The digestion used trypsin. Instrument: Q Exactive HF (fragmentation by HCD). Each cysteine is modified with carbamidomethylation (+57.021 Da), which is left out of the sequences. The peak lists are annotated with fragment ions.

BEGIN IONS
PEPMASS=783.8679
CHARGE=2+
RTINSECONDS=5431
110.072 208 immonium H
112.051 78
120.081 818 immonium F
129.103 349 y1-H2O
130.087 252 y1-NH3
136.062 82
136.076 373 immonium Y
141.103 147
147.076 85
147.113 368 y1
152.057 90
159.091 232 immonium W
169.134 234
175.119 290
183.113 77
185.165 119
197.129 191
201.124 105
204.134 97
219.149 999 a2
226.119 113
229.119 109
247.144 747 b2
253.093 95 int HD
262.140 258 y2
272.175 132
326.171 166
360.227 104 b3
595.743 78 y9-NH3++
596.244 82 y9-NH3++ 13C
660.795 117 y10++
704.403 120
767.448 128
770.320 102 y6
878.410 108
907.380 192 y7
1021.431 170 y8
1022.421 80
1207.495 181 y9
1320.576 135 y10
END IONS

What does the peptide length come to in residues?
Number of residues: 12.

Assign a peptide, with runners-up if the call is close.
- FVLWNHDETYDK (0.99)

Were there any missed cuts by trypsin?
None present.

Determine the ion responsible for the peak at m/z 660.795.
The ion at m/z 660.795 is y10++, corresponding to the last 10 residues (LWNHDETYDK), charge 2+.